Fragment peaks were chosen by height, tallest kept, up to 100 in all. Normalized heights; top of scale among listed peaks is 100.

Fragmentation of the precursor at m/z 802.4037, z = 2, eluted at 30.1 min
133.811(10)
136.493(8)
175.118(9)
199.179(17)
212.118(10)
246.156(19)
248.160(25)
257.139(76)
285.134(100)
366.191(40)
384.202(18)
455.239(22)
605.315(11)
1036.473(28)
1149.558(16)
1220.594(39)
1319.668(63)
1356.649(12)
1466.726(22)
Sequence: HFVALSTNEEEVTK, 0.99
Molecular formula: C70H110N18O25 | Intensity explained: 87% | Bond coverage: 7 of 13 | Protein: Glucose-6-phosphate isomerase (ASPBRDRAFT_43188, A0A1L9UJF7) | Measured neutral mass: 1602.793 Da | Residues the ladder does not order: S6-E9, E10-V12, T13-K14
Assigned peaks: {"248.160": "y2", "257.139": "a2", "285.134": "b2", "366.191": "b3-H2O", "384.202": "b3", "455.239": "b4", "605.315": "y5", "1036.473": "y9", "1149.558": "y10", "1220.594": "y11", "1319.668": "y12", "1356.649": "b12", "1466.726": "y13"}

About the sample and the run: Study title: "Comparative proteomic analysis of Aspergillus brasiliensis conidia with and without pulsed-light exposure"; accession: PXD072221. Origin (species): Aspergillus brasiliensis CBS 101740. Conditions of this sample: strain: CBS 101740; material: conidia; treatment: pulsed light; dose: 1.24 J/cm2. Proteins were cut into peptides with trypsin. What were the spectra measured on? Q Exactive HF.